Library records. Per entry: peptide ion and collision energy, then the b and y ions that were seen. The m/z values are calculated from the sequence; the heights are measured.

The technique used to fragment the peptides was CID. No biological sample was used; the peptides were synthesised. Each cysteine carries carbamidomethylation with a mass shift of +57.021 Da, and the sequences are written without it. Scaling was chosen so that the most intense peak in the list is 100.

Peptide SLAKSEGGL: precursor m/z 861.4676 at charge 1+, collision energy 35
    272.160, 5 b3
    400.255, 27 b4
    462.219, 9 y5
    487.287, 38 b5
    590.314, 84 y6
    616.330, 100 b6
    661.352, 95 y7
    673.352, 46 b7
    730.373, 52 b8
    774.436, 5 y8

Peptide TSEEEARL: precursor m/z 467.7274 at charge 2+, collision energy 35
    189.087, 35 b2
    244.645, 1 y4^2+
    288.203, 20 y2
    318.130, 8 b3
    359.240, 33 y3
    373.688, 17 y6^2+
    402.180, 50 b7^2+
    417.204, 12 y7^2+
    447.172, 18 b4
    488.283, 36 y4
    576.215, 10 b5
    617.325, 58 y5
    647.252, 5 b6
    746.368, 100 y6
    803.353, 13 b7
    833.400, 8 y7

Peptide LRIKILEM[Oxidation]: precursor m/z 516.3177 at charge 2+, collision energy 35
    166.053, 58 y1
    270.192, 19 b2
    295.096, 19 y2
    312.731, 8 b5^2+
    369.273, 12 b6^2+
    383.277, 12 b3
    408.180, 35 y3
    433.795, 81 b7^2+
    459.776, 8 y7^2+
    511.371, 27 b4
    624.456, 65 b5
    649.359, 8 y5
    737.540, 100 b6
    762.443, 23 y6
    866.582, 92 b7

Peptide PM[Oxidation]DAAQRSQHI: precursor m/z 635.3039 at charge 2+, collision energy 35
    245.095, 5 b2
    269.161, 14 y2
    360.122, 13 b3
    431.159, 4 b4
    455.746, 6 y8^2+
    484.251, 5 y4
    501.227, 4 b9^2+
    502.197, 3 b5
    513.260, 6 y9^2+
    569.757, 100 b10^2+
    586.777, 8 y10^2+
    640.353, 4 y5
    768.411, 9 y6
    786.356, 5 b7
    839.448, 11 y7
    873.388, 3 b8
    910.485, 16 y8
    1001.447, 23 b9
    1025.512, 13 y9

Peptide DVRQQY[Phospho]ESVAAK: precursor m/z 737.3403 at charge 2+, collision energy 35
    218.150, 2 y2
    289.187, 9 y3
    371.204, 5 b3
    388.255, 1 y4
    475.287, 7 y5
    499.262, 2 b4
    500.200, 1 b7^2+
    543.716, 6 b8^2+
    593.250, 2 b9^2+
    604.330, 2 y6
    627.321, 4 b5
    628.769, 3 b10^2+
    630.293, 16 y10^2+
    664.288, 2 b11^2+
    679.827, 100 y11^2+
    847.360, 2 y7
    870.351, 2 b6
    999.393, 7 b7
    1086.425, 11 b8
    1185.494, 11 b9
    1256.531, 17 b10
    1327.568, 15 b11

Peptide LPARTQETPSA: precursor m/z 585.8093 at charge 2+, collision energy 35
    177.087, 2 y2
    211.144, 2 b2
    274.140, 54 y3
    375.187, 13 y4
    438.282, 3 b4
    449.243, 3 b8^2+
    497.769, 8 b9^2+
    504.230, 1 y5
    529.267, 20 y10^2+
    539.330, 2 b5
    541.285, 28 b10^2+
    667.389, 6 b6
    733.336, 2 y7
    796.431, 22 b7
    889.437, 1 y8
    897.479, 100 b8
    960.474, 3 y9